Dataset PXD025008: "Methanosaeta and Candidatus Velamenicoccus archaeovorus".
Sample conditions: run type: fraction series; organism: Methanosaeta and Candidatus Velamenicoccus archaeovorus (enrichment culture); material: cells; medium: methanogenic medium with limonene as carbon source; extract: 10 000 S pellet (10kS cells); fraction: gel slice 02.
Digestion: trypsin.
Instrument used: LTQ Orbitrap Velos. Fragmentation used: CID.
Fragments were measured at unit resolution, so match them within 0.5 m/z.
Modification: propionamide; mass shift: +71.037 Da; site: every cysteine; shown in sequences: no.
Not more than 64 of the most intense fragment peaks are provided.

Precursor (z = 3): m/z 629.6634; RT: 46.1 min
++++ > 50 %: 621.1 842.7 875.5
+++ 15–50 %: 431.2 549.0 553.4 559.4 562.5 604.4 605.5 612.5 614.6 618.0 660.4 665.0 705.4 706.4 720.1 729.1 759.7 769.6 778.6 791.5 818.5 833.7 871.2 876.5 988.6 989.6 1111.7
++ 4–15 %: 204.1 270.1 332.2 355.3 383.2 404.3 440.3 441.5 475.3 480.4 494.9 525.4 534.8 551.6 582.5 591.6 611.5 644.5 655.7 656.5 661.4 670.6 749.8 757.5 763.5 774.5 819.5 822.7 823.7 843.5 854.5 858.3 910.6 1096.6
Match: IAHATVLGFGEMTQVQGK, probability 99%
Chemical formula: C83H135N23O25S
Error: -1.9 ppm
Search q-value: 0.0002
Observed mass: 1885.968 Da
Fragment ions: 204.1 is y2, 332.2 is y3, 431.2 is y4, 475.3 is b10-H2O++, 549.0 is b11++, 559.4 is y5, 582.5 is y11-H2O++, 591.6 is y11++, 605.5 is b12-H2O++, 614.6 is b12++, 660.4 is y6, 661.4 is y6 isotope, 665.0 is b13++, 720.1 is b14-H2O++, 729.1 is b14++, 763.5 is b8, 769.6 is b15-H2O++, 778.6 is b15++, 791.5 is y7, 833.7 is b16-H2O++, 842.7 is b16++, 871.2 is b17++, 910.6 is b9, 1096.6 is b11